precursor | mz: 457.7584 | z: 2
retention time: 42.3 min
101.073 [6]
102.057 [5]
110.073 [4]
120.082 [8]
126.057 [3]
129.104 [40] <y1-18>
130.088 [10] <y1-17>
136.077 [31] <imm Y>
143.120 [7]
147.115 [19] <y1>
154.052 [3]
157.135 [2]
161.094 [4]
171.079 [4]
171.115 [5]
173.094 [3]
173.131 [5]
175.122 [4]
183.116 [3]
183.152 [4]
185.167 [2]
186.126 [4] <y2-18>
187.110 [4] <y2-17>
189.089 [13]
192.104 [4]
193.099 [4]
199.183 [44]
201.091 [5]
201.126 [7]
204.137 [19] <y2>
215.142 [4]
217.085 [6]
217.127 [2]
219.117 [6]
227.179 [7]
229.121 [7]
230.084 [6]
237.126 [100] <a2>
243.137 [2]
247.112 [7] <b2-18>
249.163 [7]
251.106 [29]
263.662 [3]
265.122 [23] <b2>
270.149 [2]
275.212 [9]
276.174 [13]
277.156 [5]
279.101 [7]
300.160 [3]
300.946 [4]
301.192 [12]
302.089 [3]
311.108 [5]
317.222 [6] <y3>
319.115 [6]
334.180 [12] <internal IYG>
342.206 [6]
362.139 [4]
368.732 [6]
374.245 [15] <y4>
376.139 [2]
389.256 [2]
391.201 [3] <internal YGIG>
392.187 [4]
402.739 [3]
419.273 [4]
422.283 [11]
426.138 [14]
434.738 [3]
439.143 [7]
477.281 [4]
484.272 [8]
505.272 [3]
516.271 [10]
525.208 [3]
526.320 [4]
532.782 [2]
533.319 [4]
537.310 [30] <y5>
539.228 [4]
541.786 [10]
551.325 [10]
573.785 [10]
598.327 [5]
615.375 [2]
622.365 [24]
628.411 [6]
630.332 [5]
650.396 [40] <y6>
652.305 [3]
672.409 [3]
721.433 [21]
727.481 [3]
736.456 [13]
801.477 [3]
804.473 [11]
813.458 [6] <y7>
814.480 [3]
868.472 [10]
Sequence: TYIYGIGK, probability 99%
PTMs: none
Molecular formula: C44H67N9O12
Theoretical neutral mass: 913.4909 Da
Cleavages seen: 7 of 7
Order taken from the database: none

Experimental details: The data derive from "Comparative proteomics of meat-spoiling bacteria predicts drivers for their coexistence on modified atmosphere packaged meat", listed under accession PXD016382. Conditions of this sample: material: bacterial cells; medium: meat simulation medium; time: exponential growth phase. The digesting enzyme was trypsin. The instrument was Q Exactive HF-X, and the fragmentation method was HCD.